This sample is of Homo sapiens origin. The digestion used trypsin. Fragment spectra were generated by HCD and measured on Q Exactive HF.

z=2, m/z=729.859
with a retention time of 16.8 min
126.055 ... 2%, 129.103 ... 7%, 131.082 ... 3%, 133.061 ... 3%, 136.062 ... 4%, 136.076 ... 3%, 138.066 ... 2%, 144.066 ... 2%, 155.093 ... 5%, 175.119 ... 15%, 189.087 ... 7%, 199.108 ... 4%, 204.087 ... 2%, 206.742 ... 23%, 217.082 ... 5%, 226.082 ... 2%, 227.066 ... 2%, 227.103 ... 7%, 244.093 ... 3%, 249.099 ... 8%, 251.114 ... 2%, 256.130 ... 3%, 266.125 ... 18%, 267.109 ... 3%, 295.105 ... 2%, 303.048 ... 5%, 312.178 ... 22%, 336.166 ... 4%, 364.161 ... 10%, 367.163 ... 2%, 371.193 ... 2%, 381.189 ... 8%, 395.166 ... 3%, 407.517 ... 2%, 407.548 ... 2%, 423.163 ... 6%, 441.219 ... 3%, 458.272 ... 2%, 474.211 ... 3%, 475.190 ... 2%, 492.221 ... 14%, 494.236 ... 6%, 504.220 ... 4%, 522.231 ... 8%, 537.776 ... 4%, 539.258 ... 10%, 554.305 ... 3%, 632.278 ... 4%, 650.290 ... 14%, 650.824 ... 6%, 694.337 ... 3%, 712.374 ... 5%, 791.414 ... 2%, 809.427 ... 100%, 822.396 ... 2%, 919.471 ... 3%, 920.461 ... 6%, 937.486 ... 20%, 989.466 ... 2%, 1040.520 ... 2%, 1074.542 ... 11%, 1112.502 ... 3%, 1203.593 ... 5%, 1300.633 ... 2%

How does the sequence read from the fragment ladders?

Precursor m/z 729.859 at 2+ works out to 1457.703 Da neutral mass.

The y ions, taken from the C-terminus, build up from water plus a proton (19.018):
y1 175.119: +156.101 = R
y2 312.178: +137.059 = H
y3 441.219: +129.041 = E
y4 554.305: +113.086 = L/I
y6 712.374: +158.069 = maybe A + S, or G + T; order not shown
y7 809.427: +97.053 = P
y8 937.486: +128.059 = Q
y9 1074.542: +137.056 = H
y10 1203.593: +129.051 = E
y11 1300.633: +97.040 = P
From the last y ion up to MH+: 158.08 = maybe A + S, or G + T; order not shown

b ladder from the N-terminus, baseline proton = 1.007:
b? 256.130: +255.123 = a gap, left open
b? 522.231: +266.101 = maybe E + H; order not shown
b? 650.290: +128.059 = Q

So far the sequence reads [158.08]PEHQP[158.069]LEHR, with masses in place of the unread parts. Each L may be isoleucine.

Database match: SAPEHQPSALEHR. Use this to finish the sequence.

- SA: calculated 158.069, observed 158.08
- SA: calculated 158.069, observed 158.069
Peptide mass: 1457.701 Da (calculated).

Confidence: secure
Peaks accounted for:
175.119 → y1
312.178 → y2
441.219 → y3
554.305 → y4
712.374 → y6
809.427 → y7
937.486 → y8
1074.542 → y9
537.776 → y9^2+
1203.593 → y10
1300.633 → y11
650.824 → y11^2+
256.130 → b3
522.231 → b5
650.290 → b6
791.414 → y7-18
919.471 → y8-18
920.461 → y8-17
367.163 → b4-18
504.220 → b5-18
632.278 → b6-18
131.082 → a2
494.236 → a5
199.108 → int PE-28
227.103 → int PE
249.099 → int EH-18
266.125 → int HQ
267.109 → int EH
364.161 → int PEH
395.166 → int EHQ
492.221 → int PEHQ